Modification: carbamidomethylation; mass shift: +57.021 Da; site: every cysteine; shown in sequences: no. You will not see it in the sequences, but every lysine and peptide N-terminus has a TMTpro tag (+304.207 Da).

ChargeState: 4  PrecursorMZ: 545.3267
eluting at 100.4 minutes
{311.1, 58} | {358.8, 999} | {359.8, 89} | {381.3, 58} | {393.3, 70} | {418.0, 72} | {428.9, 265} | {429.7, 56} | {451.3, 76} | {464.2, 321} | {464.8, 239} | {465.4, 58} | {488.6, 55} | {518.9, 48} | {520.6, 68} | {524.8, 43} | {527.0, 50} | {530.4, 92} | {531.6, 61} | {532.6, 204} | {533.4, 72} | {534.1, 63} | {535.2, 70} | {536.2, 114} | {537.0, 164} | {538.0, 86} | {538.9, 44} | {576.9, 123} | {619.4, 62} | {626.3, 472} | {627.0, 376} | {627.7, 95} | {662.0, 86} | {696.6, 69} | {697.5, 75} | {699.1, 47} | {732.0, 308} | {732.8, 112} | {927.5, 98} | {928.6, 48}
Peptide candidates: {"AGVPGVAAPGAPAAAPPAK": 0.99}
Mods: only the fixed ones
Calculated monoisotopic mass: 2177.2818 Da
Precursor error: -1.9 ppm
Cleavages seen: 9 of 18
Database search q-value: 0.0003
Protein match: Serine/threonine-protein kinase PLK1 (PLK1, P53350)
Residues: 20-38
Measured neutral mass: 2177.278 Da
Order not shown by the fragments: A1-V6, P9-A11, P17-A18
Fragment assignments: 358.8 = y(4)^2+ | 428.9 = b(7)^2+ | 451.3 = y(1) | 465.4 = y(7)^2+ | 532.6 = b(10)-18^2+ or b(3) | 576.9 = b(11)^2+ | 619.4 = y(3) | 626.3 = y(11)^2+ | 662.0 = y(12)^2+ | 696.6 = b(14)^2+ | 697.5 = y(13)^2+ | 732.0 = b(15)^2+ | 927.5 = b(8) | 928.6 = b(8) 13C

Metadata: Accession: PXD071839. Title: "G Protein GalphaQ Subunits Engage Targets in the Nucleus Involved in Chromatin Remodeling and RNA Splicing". The sample was obtained from Homo sapiens. Biotin labeling (500 µM, 1 h), streptavidin pulldown, on-bead trypsin digestion, TMT10plex labeling, high-pH reversed-phase fractionation into 8 fractions; nano-LC C18 on Orbitrap Fusion with multinotch SPS-MS3; Proteome Discoverer 2.4. Experimental condition: strain: HEK293A; material: cells; extract: streptavidin pulldown of biotinylated proteins; multiplexed conditions: Galphaq(Q209L)-TurboID, Galphaq(wild type)-TurboID, TurboID-CaaX control. Digestion was done with trypsin. How were the spectra acquired? On Orbitrap Fusion, using CID. Fragment masses are of low resolution, good to about 0.5 m/z.